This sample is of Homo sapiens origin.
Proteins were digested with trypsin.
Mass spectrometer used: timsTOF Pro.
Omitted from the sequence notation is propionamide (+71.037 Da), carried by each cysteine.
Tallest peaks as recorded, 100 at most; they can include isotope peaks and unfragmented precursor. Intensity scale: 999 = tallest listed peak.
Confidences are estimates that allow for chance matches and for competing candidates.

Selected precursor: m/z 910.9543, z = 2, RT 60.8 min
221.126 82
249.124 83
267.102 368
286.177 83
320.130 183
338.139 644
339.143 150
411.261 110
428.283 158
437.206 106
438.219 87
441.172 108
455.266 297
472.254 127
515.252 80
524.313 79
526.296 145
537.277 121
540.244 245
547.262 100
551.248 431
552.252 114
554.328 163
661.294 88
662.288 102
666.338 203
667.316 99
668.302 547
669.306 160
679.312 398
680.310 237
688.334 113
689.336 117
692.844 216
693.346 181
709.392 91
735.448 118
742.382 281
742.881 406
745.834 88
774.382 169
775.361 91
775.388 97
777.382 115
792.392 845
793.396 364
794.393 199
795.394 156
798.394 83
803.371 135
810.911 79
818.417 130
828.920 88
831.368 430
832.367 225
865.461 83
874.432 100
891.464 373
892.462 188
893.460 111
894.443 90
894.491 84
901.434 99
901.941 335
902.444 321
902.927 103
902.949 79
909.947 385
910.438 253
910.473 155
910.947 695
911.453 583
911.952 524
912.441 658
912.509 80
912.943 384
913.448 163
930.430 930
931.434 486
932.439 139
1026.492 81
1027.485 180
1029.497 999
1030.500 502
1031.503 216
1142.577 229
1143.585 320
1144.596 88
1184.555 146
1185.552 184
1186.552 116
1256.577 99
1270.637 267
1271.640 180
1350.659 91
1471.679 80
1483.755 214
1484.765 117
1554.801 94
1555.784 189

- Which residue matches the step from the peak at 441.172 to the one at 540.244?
  A difference of 99.072 is observed; it matches valine (V), residue mass 99.068.

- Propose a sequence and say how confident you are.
  SHSEVQYVVLQNVATM(ox)
Confidence: 99%

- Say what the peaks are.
  267.10: y2
320.13: y3-H2O
338.14: y3
339.14: y3 isotope
437.21: y4
441.17: b4
515.25: b9++
540.24: b5
551.25: y5
552.25: y5 isotope
661.29: y6-H2O
662.29: y6-NH3
668.30: b6
669.31: b6 isotope
679.31: y6
680.31: y6 isotope
692.84: b12++
693.35: b12++ isotope
742.38: b13++
742.88: b13++ isotope
774.38: y7-H2O
775.36: y7-NH3
775.39: y7-H2O isotope
792.39: y7
793.40: y7 isotope
794.39: y7 2nd isotope
795.39: y7 3rd isotope
803.37: a7
831.37: b7
832.37: b7 isotope
874.43: y8-NH3
891.46: y8
892.46: y8 isotope
893.46: y8 2nd isotope
901.94: prec-H2O++
902.44: prec-H2O++ isotope
902.95: prec-H2O++ 2nd isotope
910.95: prec++
911.45: prec++ isotope
911.95: prec++ 2nd isotope
930.43: b8
931.43: b8 isotope
932.44: b8 2nd isotope
1029.50: b9
1030.50: b9 isotope
1031.50: b9 2nd isotope
1142.58: b10
1143.59: b10 isotope
1144.60: b10 2nd isotope
1270.64: b11
1271.64: b11 isotope
1483.76: b13
1484.77: b13 isotope
1554.80: b14

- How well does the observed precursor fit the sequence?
  Error in ppm: +9.1 (calculated m/z 910.9460).

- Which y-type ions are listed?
  y2, y3, y4, y5, y6, y7 and y8.

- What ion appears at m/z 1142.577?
  mz=1142.577; ion=b10; description=the first 10 residues (SHSEVQYVVL), charge 1+

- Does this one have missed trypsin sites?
  No, none.